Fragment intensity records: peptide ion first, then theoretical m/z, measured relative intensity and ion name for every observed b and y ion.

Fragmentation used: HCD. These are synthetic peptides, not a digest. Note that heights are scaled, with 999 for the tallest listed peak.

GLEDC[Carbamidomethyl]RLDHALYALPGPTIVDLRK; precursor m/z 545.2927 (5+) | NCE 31
147.113  13 = y1,
171.113  70 = b2,
208.653  29 = y3^2,
266.166  6 = y4^2,
300.155  5 = b3,
303.214  11 = y2,
314.531  14 = y8^3,
315.700  30 = y5^2,
365.889  288 = y10^3,
372.242  14 = y6^2,
389.845  3 = b10^3,
415.182  5 = b4,
416.298  214 = y3,
422.766  13 = y7^2,
471.293  262 = y8^2,
499.803  182 = y9^2,
531.325  149 = y4,
548.330  999 = y10^2,
548.746  99 = b9^2,
584.264  367 = b10^2,
604.872  19 = y11^2,
630.393  211 = y5,
640.806  414 = b11^2,
721.922  10 = y13^2,
722.338  413 = b12^2,
743.477  95 = y6,
757.856  545 = b13^2,
778.464  7 = y14^2,
814.398  36 = b14^2,
844.525  57 = y7,
941.578  34 = y8,
959.425  10 = b8,
998.599  65 = y9,
1095.652  15 = y10,
1096.484  6 = b9,
1167.521  6 = b10

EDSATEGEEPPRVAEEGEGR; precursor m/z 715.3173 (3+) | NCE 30
175.119  41 = y1,
232.140  88 = y2,
245.077  93 = b2,
418.204  36 = y4,
547.247  50 = y5,
550.278  76 = y10^2,
598.805  604 = y11^2,
663.326  215 = y12^2,
727.847  91 = y13^2,
756.358  999 = y14^2,
820.879  584 = y15^2,
871.403  681 = y16^2,
906.922  212 = y17^2,
950.438  236 = y18^2

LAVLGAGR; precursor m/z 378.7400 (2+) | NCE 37
175.119  265 = y1,
185.128  827 = b2,
232.140  55 = y2,
237.145  13 = y5^2,
284.197  76 = b3,
303.178  72 = y3,
360.199  999 = y4,
473.283  910 = y5,
572.352  559 = y6,
643.389  359 = y7

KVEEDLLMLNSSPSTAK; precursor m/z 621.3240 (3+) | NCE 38
147.113  559 = y1,
218.150  187 = y2,
228.171  71 = b2,
319.198  220 = y3,
357.213  61 = b3,
406.230  124 = y4,
486.256  150 = b4,
503.282  999 = y5,
590.314  355 = y6,
601.283  402 = b5,
677.346  483 = y7,
714.367  790 = b6,
791.389  604 = y8,
827.451  798 = b7,
904.473  298 = y9,
958.491  364 = b8

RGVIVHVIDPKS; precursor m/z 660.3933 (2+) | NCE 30
234.145  76 = y2,
331.198  786 = y3,
331.708  106 = b6^2,
381.243  72 = b7^2,
426.282  23 = b4,
437.785  17 = b8^2,
446.225  61 = y4,
495.298  200 = b9^2,
525.351  47 = b5,
543.825  19 = b10^2,
559.309  29 = y5,
607.872  97 = b11^2,
658.377  20 = y6,
662.410  66 = b6,
761.478  71 = b7,
795.436  18 = y7,
874.562  135 = b8,
894.504  11 = y8,
989.589  999 = b9

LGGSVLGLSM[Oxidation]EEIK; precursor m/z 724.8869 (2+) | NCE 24
147.113  71 = y1,
171.113  25 = b2,
228.134  34 = b3,
260.197  47 = y2,
315.166  82 = b4,
389.239  22 = y3,
414.235  260 = b5,
518.273  51 = y9^2,
518.282  51 = y4,
527.319  176 = b6,
567.807  10 = y10^2,
584.340  49 = b7,
611.323  10 = y11^2,
639.834  21 = y12^2,
665.317  67 = y5,
668.345  26 = y13^2,
697.424  61 = b8,
752.349  303 = y6,
784.456  9 = b9,
865.434  134 = y7,
922.455  999 = y8,
1035.539  624 = y9,
1060.534  6 = b11,
1134.608  110 = y10,
1189.577  46 = b12,
1221.640  16 = y11,
1278.661  27 = y12,
1302.661  41 = b13,
1335.682  31 = y13

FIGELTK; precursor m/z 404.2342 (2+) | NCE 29
147.113  93 = y1,
248.160  310 = y2,
261.160  61 = b2,
318.181  6 = b3,
330.700  8 = y6^2,
361.245  150 = y3,
490.287  30 = y4,
547.309  999 = y5,
660.393  234 = y6

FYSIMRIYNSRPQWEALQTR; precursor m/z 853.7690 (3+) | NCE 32
175.119  992 = y1,
276.167  160 = y2,
311.139  530 = b2,
398.171  415 = b3,
564.793  368 = y9^2,
588.346  393 = y5,
642.844  186 = y10^2,
716.364  999 = b11^2,
717.389  374 = y6,
824.913  330 = y13^2,
881.455  533 = y14^2,
903.468  297 = y7,
986.480  528 = b15^2,
1021.999  611 = b16^2,
1031.527  181 = y8,
1078.541  378 = b17^2,
1128.580  978 = y9,
1142.570  311 = b18^2,
1188.587  188 = b9

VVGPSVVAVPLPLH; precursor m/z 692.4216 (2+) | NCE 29
156.077  368 = y1,
199.144  242 = b2,
256.166  111 = b3,
269.161  30 = y2,
353.218  12 = b4,
366.214  958 = y3,
440.250  206 = b5,
472.800  2 = y9^2,
479.298  40 = y4,
539.319  135 = b6,
564.842  165 = y11^2,
576.350  999 = y5,
593.353  160 = y12^2,
638.387  40 = b7,
642.887  32 = y13^2,
675.419  205 = y6,
709.424  74 = b8,
746.456  312 = y7,
808.493  47 = b9,
845.524  350 = y8,
905.545  2 = b10,
944.593  59 = y9,
1018.630  15 = b11,
1031.625  52 = y10,
1128.678  38 = y11,
1185.699  172 = y12,
1228.766  4 = b13,
1284.767  4 = y13

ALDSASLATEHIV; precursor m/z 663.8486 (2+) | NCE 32
118.086  14 = y1,
185.128  999 = b2,
231.170  72 = y2,
300.155  524 = b3,
368.229  674 = y3,
387.187  178 = b4,
435.240  13 = y8^2,
458.225  107 = b5,
497.272  187 = y4,
545.257  122 = b6,
548.767  15 = b11^2,
598.320  402 = y5,
658.341  24 = b7,
669.357  533 = y6,
782.441  250 = y7,
869.473  638 = y8,
940.510  237 = y9,
1027.542  311 = y10,
1096.527  25 = b11,
1142.569  586 = y11